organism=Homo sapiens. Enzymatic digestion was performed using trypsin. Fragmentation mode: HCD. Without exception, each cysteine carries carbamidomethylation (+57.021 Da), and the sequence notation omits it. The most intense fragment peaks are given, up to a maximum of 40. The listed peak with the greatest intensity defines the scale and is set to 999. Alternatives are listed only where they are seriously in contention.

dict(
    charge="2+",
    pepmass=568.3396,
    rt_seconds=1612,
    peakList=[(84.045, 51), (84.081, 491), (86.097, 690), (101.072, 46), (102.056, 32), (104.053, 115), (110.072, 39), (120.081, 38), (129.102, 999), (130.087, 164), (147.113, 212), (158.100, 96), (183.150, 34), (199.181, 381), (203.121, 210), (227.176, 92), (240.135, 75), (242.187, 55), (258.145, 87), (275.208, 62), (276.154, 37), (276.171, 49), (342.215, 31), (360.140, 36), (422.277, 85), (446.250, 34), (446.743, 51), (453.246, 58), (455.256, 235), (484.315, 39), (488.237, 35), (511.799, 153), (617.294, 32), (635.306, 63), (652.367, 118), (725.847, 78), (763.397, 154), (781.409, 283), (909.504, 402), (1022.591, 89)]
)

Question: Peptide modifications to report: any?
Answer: No, there is none to report.

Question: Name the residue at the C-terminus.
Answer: That is lysine (K).

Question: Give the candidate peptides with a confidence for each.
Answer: ILKETEFKK (secure)

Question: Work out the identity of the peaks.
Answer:
84.045  immonium E-H2O
84.081  immonium K-NH3
86.097  immonium L/I
102.056  immonium E
120.081  immonium F
129.102  y1-H2O
130.087  y1-NH3
147.113  y1
199.181  a2
227.176  b2
240.135  int. KE-H2O
242.187  int. LK
258.145  int. KE
275.208  y2
276.171  int. FK
360.140  int. ETE
422.277  y3
446.250  y7-H2O(2+)
446.743  y7-NH3(2+)
455.256  y7(2+)
484.315  b4
488.237  int. KETE
511.799  y8(2+)
652.367  y5
763.397  y6-H2O
781.409  y6
909.504  y7
1022.591  y8

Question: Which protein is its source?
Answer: Epidermal growth factor receptor (EGFR, P00533), residues 706 to 714.

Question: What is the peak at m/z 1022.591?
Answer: m/z 1022.591 corresponds to y8, i.e. the last 8 residues (LKETEFKK), charge 1+.